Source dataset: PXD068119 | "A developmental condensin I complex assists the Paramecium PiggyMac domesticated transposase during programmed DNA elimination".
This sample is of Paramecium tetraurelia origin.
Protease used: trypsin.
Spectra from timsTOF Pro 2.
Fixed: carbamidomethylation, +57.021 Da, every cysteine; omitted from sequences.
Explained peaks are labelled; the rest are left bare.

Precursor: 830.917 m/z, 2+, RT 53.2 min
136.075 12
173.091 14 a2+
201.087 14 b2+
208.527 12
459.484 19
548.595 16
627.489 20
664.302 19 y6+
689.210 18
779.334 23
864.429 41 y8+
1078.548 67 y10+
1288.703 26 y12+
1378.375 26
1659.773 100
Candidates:
1) AEGDPITITVSSDEVK: probable, 90%
Modified residues: none
Chemical formula: C70H117N17O29
Calculated monoisotopic mass: 1659.8203 Da
Bond coverage: 5 of 15
Organism: Paramecium tetraurelia